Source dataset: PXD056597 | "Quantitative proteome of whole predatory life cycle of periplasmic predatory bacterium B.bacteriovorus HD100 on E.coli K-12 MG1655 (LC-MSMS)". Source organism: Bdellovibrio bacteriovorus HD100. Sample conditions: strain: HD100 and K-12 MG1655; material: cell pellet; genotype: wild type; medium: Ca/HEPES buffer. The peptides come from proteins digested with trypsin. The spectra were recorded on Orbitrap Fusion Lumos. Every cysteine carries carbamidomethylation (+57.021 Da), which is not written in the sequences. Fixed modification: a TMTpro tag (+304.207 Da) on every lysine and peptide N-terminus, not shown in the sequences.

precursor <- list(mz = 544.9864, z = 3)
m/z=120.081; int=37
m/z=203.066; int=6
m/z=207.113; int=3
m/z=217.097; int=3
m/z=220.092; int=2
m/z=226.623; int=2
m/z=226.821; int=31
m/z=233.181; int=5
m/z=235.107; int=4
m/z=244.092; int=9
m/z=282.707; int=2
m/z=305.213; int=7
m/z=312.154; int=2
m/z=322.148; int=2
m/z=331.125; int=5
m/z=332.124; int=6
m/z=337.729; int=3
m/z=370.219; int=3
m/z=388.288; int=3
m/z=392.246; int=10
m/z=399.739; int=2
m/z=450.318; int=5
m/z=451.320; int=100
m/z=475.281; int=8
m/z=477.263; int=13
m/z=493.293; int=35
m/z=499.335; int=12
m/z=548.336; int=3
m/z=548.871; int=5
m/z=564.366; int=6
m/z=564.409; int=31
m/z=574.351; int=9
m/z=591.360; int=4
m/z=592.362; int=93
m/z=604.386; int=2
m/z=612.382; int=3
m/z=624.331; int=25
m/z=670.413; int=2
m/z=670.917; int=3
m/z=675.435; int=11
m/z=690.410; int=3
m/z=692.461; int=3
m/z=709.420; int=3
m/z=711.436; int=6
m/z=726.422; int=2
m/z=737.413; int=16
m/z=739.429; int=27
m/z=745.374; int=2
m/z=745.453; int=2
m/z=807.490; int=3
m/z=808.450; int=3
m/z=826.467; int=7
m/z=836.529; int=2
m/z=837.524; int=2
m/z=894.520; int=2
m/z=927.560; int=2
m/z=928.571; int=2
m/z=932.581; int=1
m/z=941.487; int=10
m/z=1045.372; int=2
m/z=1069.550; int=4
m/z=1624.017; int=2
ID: STVFSDQLK
ID confidence: 99%
Modifications: only the fixed ones
Molecular formula: C61[13C]14H123N13[15N]4O22
Precursor mass error: -0.4 ppm
Explained intensity: 71%
Cleavages seen: 8 of 8
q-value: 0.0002
From protein: Uncharacterized protein (Bd3154, Q6MIK1)
Protein positions: 405-413
Species: Bdellovibrio bacteriovorus
Residues the ladder does not order: none
Annotation:
120.081  imm. F
203.066  SD internal
207.113  FS-CO internal
217.097  FS-H2O internal
235.107  FS internal
244.092  DQ internal
282.707  y2++
305.213  intact tag
331.125  SDQ internal
392.246  b1
451.320  y1
475.281  b2-H2O
493.293  b2
564.366  a3
564.409  y2
574.351  b3-H2O
592.362  b3
675.435  y3-NH3
692.461  y3
711.436  a4
739.429  b4
807.490  y4
808.450  b5-H2O
826.467  b5
894.520  y5
941.487  b6
1069.550  b7